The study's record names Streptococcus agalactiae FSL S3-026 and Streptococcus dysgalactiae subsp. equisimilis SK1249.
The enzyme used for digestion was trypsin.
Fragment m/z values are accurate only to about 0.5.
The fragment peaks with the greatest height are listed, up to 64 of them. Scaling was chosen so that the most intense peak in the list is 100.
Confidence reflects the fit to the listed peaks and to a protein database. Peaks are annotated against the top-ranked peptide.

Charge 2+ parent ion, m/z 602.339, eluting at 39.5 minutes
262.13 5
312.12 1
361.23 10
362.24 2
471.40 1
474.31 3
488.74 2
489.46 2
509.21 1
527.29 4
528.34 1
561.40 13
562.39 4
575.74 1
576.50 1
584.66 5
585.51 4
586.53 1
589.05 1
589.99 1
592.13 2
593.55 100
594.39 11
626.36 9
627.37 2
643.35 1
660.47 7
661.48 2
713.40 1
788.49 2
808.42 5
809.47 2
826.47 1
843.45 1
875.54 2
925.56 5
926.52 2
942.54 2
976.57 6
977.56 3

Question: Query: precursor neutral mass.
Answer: 1202.663 Da; that is (m/z − 1.00728) times 2.

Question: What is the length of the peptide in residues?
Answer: A total of 11 residues.

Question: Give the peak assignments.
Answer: 262.13 = y2 +SR, 361.23 = y3 +V, 474.31 = y4 +I, 561.40 = y5 +S, 660.47 = y6 +V, 976.57 = y9 +TSQ, 488.74 = y9++, 843.45 = b8, 942.54 = b9 +V, 527.29 = b5-NH3, 626.36 = b6-NH3, 925.56 = b9-NH3, 593.55 = parent-H2O++, 362.24 = y3 isotope, 528.34 = b5-NH3 isotope, 562.39 = y5 isotope, 627.37 = b6-NH3 isotope, 661.48 = y6 isotope, 926.52 = b9-NH3 isotope, 977.56 = y9 isotope

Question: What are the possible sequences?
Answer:
1) QVTSQVSIVSR: 0.99

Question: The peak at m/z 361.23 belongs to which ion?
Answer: The peak at m/z 361.23 belongs to y3, i.e. the last 3 residues (VSR), charge 1+.

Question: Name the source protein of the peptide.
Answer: Xanthine phosphoribosyltransferase (xpt, Q8E5B5, Streptococcus agalactiae), residues 102 to 112.